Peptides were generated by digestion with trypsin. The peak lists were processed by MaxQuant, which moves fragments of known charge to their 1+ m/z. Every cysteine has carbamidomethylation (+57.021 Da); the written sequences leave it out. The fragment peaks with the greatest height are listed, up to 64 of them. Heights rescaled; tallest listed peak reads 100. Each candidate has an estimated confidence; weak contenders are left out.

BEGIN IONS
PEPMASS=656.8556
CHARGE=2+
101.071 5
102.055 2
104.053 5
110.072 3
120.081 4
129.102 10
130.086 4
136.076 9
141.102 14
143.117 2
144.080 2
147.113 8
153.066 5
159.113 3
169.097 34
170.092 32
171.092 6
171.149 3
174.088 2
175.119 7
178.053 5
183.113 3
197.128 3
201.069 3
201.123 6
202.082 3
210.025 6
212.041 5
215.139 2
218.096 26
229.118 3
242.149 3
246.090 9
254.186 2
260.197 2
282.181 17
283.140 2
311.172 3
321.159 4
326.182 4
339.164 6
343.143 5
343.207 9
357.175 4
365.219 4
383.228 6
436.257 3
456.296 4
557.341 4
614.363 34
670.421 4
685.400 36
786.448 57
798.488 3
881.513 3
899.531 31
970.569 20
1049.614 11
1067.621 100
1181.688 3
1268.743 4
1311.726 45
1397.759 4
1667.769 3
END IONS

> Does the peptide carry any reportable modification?
No.

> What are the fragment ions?
y1+ = 175.119, y3+ = 343.207, y4+ = 456.296, y5+ = 557.341, y6+ = 614.363, y7+ = 685.400, y8+ = 786.448, y9+ = 899.531, y10+ = 970.569, y11+ = 1067.621, b2+ = 246.090, b3+ = 343.143, y3-NH3+ = 326.182, y9-H2O+ = 881.513, y11-H2O+ = 1049.614, a2+ = 218.096, int. PA-CO = 141.102, int. PA = 169.097, int. LT-H2O = 197.128, int. LT = 215.139, int. PAL = 282.181, int. PALT = 383.228, M immonium = 104.053

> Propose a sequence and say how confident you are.
NMPALTAGTLPAR
Reliability: 0.99
Alternatives: none in contention

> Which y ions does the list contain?
y1, y3, y4, y5, y6, y7, y8, y9, y10 and y11.

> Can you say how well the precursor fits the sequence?
The calculated value is m/z 656.8557, and the resulting error is -0.2 ppm.

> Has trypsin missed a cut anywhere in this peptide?
No missed sites.